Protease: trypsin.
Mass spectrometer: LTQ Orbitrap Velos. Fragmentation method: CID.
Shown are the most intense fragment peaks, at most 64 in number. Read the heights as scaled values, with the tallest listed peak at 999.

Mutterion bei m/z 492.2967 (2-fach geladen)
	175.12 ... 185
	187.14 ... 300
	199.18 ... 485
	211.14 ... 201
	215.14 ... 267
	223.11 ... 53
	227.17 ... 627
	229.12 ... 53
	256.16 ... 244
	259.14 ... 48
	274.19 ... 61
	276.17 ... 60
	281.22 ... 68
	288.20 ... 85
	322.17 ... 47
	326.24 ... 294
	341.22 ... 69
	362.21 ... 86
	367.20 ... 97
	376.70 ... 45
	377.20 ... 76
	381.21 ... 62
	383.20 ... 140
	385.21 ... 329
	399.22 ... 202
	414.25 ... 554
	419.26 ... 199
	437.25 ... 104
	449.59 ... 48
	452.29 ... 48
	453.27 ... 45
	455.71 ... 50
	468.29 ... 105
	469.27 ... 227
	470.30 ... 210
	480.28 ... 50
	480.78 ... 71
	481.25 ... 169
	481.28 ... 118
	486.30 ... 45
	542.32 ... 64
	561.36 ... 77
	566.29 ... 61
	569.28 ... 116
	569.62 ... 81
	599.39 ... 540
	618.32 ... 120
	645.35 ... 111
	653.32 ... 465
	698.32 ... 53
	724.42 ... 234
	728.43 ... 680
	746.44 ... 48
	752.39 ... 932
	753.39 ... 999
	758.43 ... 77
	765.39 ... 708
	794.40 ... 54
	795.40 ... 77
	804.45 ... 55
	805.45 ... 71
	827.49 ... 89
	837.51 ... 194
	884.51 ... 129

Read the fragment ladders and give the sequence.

The precursor appears at m/z 492.2967 with charge 2+; its neutral mass is 982.579 Da.

y series | from C-terminus | start H2O + H+ (19.018):
y1 175.12: +156.10 = R
y2 276.17: +101.05 = T
y4 486.30: +210.13 = maybe L/I + P; order not shown
y5 599.39: +113.09 = L/I
y6 728.43: +129.04 = E
y7 827.49: +99.06 = V
y8 884.51: +57.02 = G
Interval from the last y ion to the full peptide (MH+): 99.08 = V

The b series goes from the N-terminus, and its starting value is a proton (1.007):
b? 256.16: +255.15 = maybe R + V; order not shown
b? 385.21: +129.05 = E

What the steps support is VGVEL<gap 210.13>TR; they leave the rest open. Each L may be isoleucine.

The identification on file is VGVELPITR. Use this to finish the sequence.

PI weighs 210.137, for the gap of 210.13.
Whole peptide: calculated 982.581 Da, measured 982.579.

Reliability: firm, 99%
Peaks accounted for:
mz,ion
175.12,y1
276.17,y2
486.30,y4
599.39,y5
728.43,y6
827.49,y7
414.25,y7++
884.51,y8
256.16,b3
385.21,b4
259.14,y2-NH3
468.29,y4-H2O
469.27,y4-NH3
367.20,b4-H2O
480.28,b5-H2O
399.22,internal-GVEL
453.27,internal-ELPI